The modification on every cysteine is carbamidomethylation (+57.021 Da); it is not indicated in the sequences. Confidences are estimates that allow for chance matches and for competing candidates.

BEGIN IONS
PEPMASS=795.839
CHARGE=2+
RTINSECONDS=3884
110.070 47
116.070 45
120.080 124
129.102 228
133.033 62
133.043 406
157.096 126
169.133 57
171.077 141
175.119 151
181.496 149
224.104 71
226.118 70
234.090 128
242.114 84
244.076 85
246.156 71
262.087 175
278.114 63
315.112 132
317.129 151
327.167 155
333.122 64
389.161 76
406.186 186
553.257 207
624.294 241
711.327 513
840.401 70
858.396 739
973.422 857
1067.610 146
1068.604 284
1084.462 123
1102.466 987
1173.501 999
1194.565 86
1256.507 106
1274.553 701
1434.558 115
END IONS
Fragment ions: imm(F) (120.080), a(2) (129.102), imm(C(cam)) (133.043), b(2) (157.096), y(1) (175.119), internal-CT-CO (234.090), internal-CT-H2O (244.076), y(2) (246.156), internal-CT (262.087), internal-CTA-H2O (315.112), b(3) (317.129), internal-CTA (333.122), y(3)-NH3 (389.161), y(3) (406.186), y(4) (553.257), y(5) (624.294), y(6) (711.327), y(7) (858.396), y(8) (973.422), y(9)-H2O (1084.462), y(9) (1102.466), y(10) (1173.501), y(11) (1274.553)
Peptide: GVCTAEDFSAFCAR
ID confidence: 99%
Mods: only the fixed ones | Formula: C66H99N19O23S2 | Explained intensity: 81% | Source protein: Nucleolar complex-associated protein 3 N-terminal domain-containing protein (TGME49_218070, A0A125YPZ6) | Taxon: Toxoplasma gondii | Precursor neutral mass: 1589.663 Da

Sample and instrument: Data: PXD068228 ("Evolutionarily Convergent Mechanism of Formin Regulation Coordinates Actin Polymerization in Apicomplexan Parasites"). Sample organism: Toxoplasma gondii ME49. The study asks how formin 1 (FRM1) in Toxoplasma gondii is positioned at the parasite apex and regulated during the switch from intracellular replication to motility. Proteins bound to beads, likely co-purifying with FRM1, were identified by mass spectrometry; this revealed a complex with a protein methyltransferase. Experimental condition: strain: ME49; extract: in-gel tryptic digest. The digest was prepared with trypsin. Spectra from Orbitrap Eclipse.